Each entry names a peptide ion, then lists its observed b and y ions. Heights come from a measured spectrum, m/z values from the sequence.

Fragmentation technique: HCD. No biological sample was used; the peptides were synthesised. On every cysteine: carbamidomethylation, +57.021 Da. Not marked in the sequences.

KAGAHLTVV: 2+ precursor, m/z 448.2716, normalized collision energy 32
• (118.086 20) "y1"
• (200.139 4) "b2"
• (217.155 39) "y2"
• (233.132 22) "b5++"
• (289.674 37) "b6++"
• (328.198 6) "b4"
• (340.198 100) "b7++"
• (389.732 15) "b8++"
• (465.257 89) "b5"
• (568.345 4) "y5"
• (578.341 33) "b6"
• (679.389 48) "b7"
• (696.404 4) "y7"
• (767.441 7) "y8"
• (778.457 13) "b8"

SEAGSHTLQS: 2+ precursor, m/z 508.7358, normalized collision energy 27
• (106.050 26) "y1"
• (217.082 100) "b2"
• (234.108 14) "y2"
• (288.119 16) "b3"
• (400.698 25) "y8++"
• (456.215 19) "b9++"
• (729.353 24) "y7"
• (783.363 52) "b8"
• (800.390 73) "y8"

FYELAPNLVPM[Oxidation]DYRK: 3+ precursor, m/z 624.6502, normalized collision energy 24
• (147.113 2) "y1"
• (311.139 24) "b2"
• (413.200 13) "y6++"
• (440.182 14) "b3"
• (462.734 1) "y7++"
• (466.277 4) "y3"
• (553.266 4) "b4"
• (576.298 1) "y9++"
• (624.303 73) "b5"
• (624.824 100) "y10++"
• (660.342 36) "y11++"
• (716.884 30) "y12++"
• (781.406 78) "y13++"
• (825.392 40) "y6"
• (835.398 6) "b7"
• (862.937 11) "y14++"
• (924.461 3) "y7"
• (948.483 6) "b8"
• (1037.545 2) "y8"
• (1248.641 3) "y10"

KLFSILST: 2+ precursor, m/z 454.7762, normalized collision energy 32
• (120.066 100) "y1"
• (207.098 87) "y2"
• (242.186 12) "b2"
• (389.255 13) "b3"
• (476.287 17) "b4"
• (589.371 78) "b5"
• (702.455 38) "b6"
• (789.487 11) "b7"

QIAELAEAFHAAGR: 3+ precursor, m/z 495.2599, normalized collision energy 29
• (175.119 6) "y1"
• (232.140 5) "y2"
• (242.150 13) "b2"
• (256.140 27) "y5++"
• (303.178 15) "y3"
• (313.187 2) "b3"
• (329.675 13) "y6++"
• (365.193 25) "y7++"
• (374.215 38) "y4"
• (429.714 28) "y8++"
• (465.233 100) "y9++"
• (511.274 39) "y5"
• (521.775 97) "y10++"
• (586.296 30) "y11++"
• (621.815 69) "y12++"
• (658.342 21) "y6"
• (678.357 3) "y13++"
• (729.379 20) "y7"
• (858.422 14) "y8"
• (929.459 11) "y9"
• (1042.543 3) "y10"

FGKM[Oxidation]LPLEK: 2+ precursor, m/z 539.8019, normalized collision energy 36
• (147.113 46) "y1"
• (205.097 9) "b2"
• (276.155 31) "y2"
• (333.192 14) "b3"
• (345.686 5) "b6++"
• (389.239 12) "y3"
• (402.228 2) "b7++"
• (437.757 14) "y7++"
• (466.268 29) "y8++"
• (480.228 8) "b4"
• (486.292 100) "y4"
• (593.312 18) "b5"
• (599.376 32) "y5"
• (690.364 2) "b6"
• (746.412 31) "y6"
• (803.448 7) "b7"
• (874.507 4) "y7"
• (931.528 14) "y8"

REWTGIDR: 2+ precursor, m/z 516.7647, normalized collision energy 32
• (175.119 100) "y1"
• (286.151 8) "b2"
• (460.251 8) "y4"
• (472.230 4) "b3"
• (561.299 8) "y5"
• (573.278 4) "b4"
• (630.299 21) "b5"
• (743.383 21) "b6"
• (747.378 29) "y6"
• (858.410 75) "b7"
• (876.421 38) "y7"